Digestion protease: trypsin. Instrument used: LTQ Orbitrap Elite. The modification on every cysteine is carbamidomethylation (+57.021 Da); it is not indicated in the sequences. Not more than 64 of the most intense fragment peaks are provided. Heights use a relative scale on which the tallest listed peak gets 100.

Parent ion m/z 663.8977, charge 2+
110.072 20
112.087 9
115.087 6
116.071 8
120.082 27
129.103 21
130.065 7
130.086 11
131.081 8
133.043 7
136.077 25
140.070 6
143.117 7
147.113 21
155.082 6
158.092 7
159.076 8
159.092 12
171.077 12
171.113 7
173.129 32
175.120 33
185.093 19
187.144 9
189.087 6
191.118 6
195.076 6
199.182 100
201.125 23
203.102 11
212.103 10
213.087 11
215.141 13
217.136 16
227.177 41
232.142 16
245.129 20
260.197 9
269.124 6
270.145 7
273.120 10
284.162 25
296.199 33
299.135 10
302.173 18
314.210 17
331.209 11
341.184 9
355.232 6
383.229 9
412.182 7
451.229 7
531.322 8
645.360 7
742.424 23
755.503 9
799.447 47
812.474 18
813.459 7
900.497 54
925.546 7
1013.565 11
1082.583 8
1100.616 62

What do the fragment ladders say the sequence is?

With a charge of 2+, the precursor at m/z 663.8977 amounts to 1325.781 Da as a neutral molecule.

y ladder, read from the C-terminal end, beginning with water plus a proton (19.018):
y1 175.120: +156.102 = R
y2 232.142: +57.022 = G
y3 331.209: +99.067 = V
y5 531.322: +200.113 = tentatively L/I + S, or T + V, order unknown
y6 645.360: +114.038 = N
y7 742.424: +97.064 = P
y8 799.447: +57.023 = G
y9 900.497: +101.050 = T
y10 1013.565: +113.068 = L/I
y11 1100.616: +87.051 = S
MH+ minus the last y ion: 226.17 = tentatively L/I + L/I

We read the b series from the N-terminus, starting from a proton (1.007):
b2 227.177: +226.170 = tentatively L/I + L/I
b3 314.210: +87.033 = S

Combined: <gap 226.170>SLTGPN<gap 200.113>VGR. These steps give only the mass of each gap. Any L could be I.

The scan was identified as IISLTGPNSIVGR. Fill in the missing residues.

- II: calculated 226.168, observed 226.170
- SI: calculated 200.116, observed 200.113
Calculated mass 1325.767 Da; observed 1325.781 Da.

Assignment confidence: 99%
Identified fragments: 175.120 y_1, 232.142 y_2, 331.209 y_3, 531.322 y_5, 645.360 y_6, 742.424 y_7, 799.447 y_8, 900.497 y_9, 1013.565 y_10, 1100.616 y_11, 227.177 b_2, 314.210 b_3, 158.092 y_1-NH3, 1082.583 y_11-H2O, 296.199 b_3-H2O, 199.182 a_2, 131.081 int TG-CO, 155.082 int GP, 159.076 int TG, 173.129 int IS-CO, 187.144 int LT-CO, 201.125 int IS, 212.103 int PN, 215.141 int LT, 269.124 int GPN, 284.162 int SLT-H2O, 299.135 int PNS, 302.173 int SLT, 112.087 immonium R-NH3